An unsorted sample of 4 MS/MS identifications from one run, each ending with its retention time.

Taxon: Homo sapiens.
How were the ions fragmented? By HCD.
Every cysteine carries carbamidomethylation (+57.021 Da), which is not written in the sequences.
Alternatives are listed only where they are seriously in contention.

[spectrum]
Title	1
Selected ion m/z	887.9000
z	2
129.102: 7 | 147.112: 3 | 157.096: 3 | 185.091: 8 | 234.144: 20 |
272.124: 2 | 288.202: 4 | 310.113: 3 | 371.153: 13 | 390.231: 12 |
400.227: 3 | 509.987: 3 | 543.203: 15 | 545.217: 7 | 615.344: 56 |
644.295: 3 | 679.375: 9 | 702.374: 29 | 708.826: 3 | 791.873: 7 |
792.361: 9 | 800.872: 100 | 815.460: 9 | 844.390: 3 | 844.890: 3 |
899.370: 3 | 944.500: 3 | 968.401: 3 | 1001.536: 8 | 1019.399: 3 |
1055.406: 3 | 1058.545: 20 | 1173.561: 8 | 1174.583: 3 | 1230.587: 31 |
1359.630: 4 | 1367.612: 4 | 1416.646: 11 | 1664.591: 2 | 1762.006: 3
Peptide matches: {"SSPSGEGDGGELSPQGVSK": "probable"}
Fragment ions: 147.112 -> y1+ +K, 234.144 -> y2+ +S, 390.231 -> y4+ +GV, 615.344 -> y6+ +PQ, 702.374 -> y7+ +S, 815.460 -> y8+ +L, 944.500 -> y9+ +E, 1001.536 -> y10+ +G, 1058.545 -> y11+ +G, 1173.561 -> y12+ +D, 1230.587 -> y13+ +G, 1359.630 -> y14+ +E, 1416.646 -> y15+ +G, 708.826 -> y15++, 800.872 -> y17++ +PS, 844.390 -> y18++ +S, 272.124 -> b3+ +SSP, 545.217 -> b6+ +SGE, 129.102 -> y1-H2O+, 791.873 -> y17-H2O++, 792.361 -> y17-NH3++, 157.096 -> internal GV, 185.091 -> internal SP, 371.153 -> internal PSGE, 543.203 -> internal PSGEGD, 844.890 -> y18++ isotope
Retention time: 35.1 min

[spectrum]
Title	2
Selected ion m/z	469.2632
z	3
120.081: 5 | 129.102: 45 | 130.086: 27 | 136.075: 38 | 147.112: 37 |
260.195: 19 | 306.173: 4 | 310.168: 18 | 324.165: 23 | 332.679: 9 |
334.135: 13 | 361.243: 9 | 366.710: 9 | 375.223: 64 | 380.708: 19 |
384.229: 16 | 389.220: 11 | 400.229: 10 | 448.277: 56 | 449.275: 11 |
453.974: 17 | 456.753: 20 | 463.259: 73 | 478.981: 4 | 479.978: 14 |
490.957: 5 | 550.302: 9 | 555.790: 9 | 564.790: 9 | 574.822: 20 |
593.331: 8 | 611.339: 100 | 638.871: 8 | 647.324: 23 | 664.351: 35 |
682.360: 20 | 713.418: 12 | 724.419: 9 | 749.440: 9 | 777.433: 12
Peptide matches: {"EKRPGNIYSTLK": "confident"}
Fragment ions: 147.112 -> y1+ +K, 260.195 -> y2+ +L, 361.243 -> y3+ +T, 448.277 -> y4+ +S, 611.339 -> y5+ +Y, 306.173 -> y5++, 724.419 -> y6+ +I, 574.822 -> y10++, 638.871 -> y11++ +K, 682.360 -> b6+, 129.102 -> y1-H2O+, 130.086 -> y1-NH3+, 593.331 -> y5-H2O+, 550.302 -> b5-H2O+, 664.351 -> b6-H2O+, 332.679 -> b6-H2O++, 777.433 -> b7-H2O+, 389.220 -> b7-H2O++, 564.790 -> b10-H2O++, 463.259 -> parent-H2O+++, 136.075 -> Y immonium
Retention time: 31.5 min

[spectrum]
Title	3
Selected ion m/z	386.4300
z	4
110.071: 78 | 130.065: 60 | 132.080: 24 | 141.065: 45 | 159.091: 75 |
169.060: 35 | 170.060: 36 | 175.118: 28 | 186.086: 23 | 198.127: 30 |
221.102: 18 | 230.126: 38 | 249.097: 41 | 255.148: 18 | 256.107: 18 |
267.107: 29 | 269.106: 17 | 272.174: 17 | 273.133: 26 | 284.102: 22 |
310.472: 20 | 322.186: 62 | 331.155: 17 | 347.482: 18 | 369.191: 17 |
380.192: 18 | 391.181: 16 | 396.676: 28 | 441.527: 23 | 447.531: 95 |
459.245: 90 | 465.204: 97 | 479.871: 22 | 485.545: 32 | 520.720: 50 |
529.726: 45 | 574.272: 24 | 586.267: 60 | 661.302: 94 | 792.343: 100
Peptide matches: {"ANWLEHMSDHFR": "probable"}
Fragment ions: 175.118 -> y1+ +R, 322.186 -> y2+ +F, 459.245 -> y3+ +H, 230.126 -> y3++, 574.272 -> y4+ +D, 661.302 -> y5+ +S, 331.155 -> y5++, 792.343 -> y6+ +M, 396.676 -> y6++, 465.204 -> y7++ +H, 310.472 -> y7+++, 529.726 -> y8++ +E, 586.267 -> y9++ +L, 391.181 -> y9+++, 186.086 -> b2+ +AN, 520.720 -> y8-H2O++, 169.060 -> b2-NH3+, 249.097 -> internal EH-H2O, 267.107 -> internal EH, 269.106 -> internal HM, 380.192 -> internal LEH, 110.071 -> H immonium, 159.091 -> W immonium
Retention time: 47.7 min

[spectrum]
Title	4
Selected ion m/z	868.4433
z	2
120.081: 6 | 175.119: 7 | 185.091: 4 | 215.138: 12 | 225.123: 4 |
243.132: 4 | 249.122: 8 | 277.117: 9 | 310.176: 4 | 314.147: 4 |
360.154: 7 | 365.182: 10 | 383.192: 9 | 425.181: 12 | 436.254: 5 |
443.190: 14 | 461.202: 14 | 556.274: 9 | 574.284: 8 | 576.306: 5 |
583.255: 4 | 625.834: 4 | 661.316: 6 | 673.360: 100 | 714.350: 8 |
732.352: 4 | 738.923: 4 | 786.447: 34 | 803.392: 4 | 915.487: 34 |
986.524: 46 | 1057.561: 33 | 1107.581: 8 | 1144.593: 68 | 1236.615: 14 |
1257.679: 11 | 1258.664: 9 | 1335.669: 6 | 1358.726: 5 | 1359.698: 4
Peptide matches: {"EFTTLSAAELPGSSAVR": "confident"}
Fragment ions: 175.119 -> y1+ +R, 576.306 -> y6+, 673.360 -> y7+ +P, 786.447 -> y8+ +L, 915.487 -> y9+ +E, 986.524 -> y10+ +A, 1057.561 -> y11+ +A, 1144.593 -> y12+ +S, 1257.679 -> y13+ +L, 1358.726 -> y14+ +T, 277.117 -> b2+ +EF, 360.154 -> b3-H2O+, 461.202 -> b4-H2O+, 574.284 -> b5-H2O+, 661.316 -> b6-H2O+, 732.352 -> b7-H2O+, 803.392 -> b8-H2O+, 249.122 -> a2+, 215.138 -> internal TL, 225.123 -> internal EL-H2O, 243.132 -> internal EL, 120.081 -> F immonium
Retention time: 57.2 min